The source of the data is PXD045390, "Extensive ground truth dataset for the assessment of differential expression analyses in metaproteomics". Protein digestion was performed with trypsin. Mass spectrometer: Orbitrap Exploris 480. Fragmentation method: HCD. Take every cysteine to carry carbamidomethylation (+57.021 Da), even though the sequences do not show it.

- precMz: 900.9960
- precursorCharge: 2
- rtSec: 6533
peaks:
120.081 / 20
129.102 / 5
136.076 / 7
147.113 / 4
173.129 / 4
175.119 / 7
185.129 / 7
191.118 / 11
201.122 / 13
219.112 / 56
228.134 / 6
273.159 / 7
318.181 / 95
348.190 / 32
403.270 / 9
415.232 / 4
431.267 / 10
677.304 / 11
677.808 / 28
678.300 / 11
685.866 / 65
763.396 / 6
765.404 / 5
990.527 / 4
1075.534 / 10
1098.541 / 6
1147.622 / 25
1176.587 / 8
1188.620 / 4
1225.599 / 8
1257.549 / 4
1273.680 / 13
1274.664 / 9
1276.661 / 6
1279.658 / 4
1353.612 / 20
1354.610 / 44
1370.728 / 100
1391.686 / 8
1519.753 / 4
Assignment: AFVIPPSVNITNSLSNK
Chance of being right: 99%
Mass error: -0.4 ppm
Matched intensity: 65%
Backbone bonds with an ion: 8 of 16
Measured neutral mass: 1799.977 Da
Residues whose order the peaks leave open: A1-F2, P6-V8, N9-I10, T11-L14, S15-N16
Peak labels: Imm-F = 120.081, y1-H2O+ = 129.102, y1+ = 147.113, internal SL-CO = 173.129, a2+ = 191.118, internal SL = 201.122, b2+ = 219.112, internal NI = 228.134, b3+ = 318.181, y3+ = 348.190, a4+ = 403.270, b4+ = 431.267, y13++ = 685.866, y7+ = 763.396, y9+ = 990.527, y12+ = 1273.680, y13+ = 1370.728